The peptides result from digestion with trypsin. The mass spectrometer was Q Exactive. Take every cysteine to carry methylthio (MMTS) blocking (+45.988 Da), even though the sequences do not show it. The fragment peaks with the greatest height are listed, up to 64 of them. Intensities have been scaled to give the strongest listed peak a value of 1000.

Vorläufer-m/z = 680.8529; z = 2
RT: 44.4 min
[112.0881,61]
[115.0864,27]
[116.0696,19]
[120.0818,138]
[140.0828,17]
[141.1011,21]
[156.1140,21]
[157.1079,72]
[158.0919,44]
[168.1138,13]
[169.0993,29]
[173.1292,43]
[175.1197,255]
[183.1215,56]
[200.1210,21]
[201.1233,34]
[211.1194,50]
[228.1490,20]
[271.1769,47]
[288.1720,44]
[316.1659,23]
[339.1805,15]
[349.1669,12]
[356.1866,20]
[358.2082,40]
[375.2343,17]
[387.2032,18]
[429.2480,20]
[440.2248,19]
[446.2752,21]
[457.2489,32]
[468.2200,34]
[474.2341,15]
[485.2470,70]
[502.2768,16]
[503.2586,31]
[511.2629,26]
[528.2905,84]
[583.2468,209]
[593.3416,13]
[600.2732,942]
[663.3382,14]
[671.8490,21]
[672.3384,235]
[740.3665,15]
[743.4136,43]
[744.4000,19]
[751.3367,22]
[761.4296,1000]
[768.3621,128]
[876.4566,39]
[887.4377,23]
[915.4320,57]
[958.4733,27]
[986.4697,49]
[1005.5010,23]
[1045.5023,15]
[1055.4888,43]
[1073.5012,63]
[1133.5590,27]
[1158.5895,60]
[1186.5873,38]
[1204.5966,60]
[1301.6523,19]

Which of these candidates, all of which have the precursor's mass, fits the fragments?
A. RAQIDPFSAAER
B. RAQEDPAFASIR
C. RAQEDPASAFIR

RAQEDPAFASIR, option B. Counting the matched b and y ions gives 7 for A, 18 for B and 15 for C.

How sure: 99%
Interpreted peaks:
ion	m/z
y1 +R	175.1197
y3 +SI	375.2343
y4 +A	446.2752
y5 +F	593.3416
y7 +PA	761.4296
y8 +D	876.4566
y9 +E	1005.5010
y9 2+	503.2586
y10 +Q	1133.5590
y11 +A	1204.5966
b4	485.2470
b5 +D	600.2732
b6 2+ +P	349.1669
b7 +A	768.3621
b8 +F	915.4320
b9 +A	986.4697
b10 +S	1073.5012
b11 +I	1186.5873
y1-H2O	157.1079
y1-NH3	158.0919
y2-NH3	271.1769
y3-NH3	358.2082
y4-NH3	429.2480
y7-H2O	743.4136
y7-NH3	744.4000
b2-NH3	211.1194
b3-NH3	339.1805
b4-NH3	468.2200
b5-NH3	583.2468
b7-NH3	751.3367
b10-H2O	1055.4888
a4	457.2489
a7	740.3665
a8	887.4377
a9	958.4733
a10	1045.5023
a11	1158.5895
precursor-H2O 2+	671.8490
precursor-NH3 2+	672.3384
internal-PA-CO	141.1011
internal-PA	169.0993
internal-SI-CO	173.1292
internal-SI	201.1233
internal-PAF	316.1659
internal-PAFA	387.2032
internal-PAFAS	474.2341
R-NH3 immonium	112.0881
F immonium	120.0818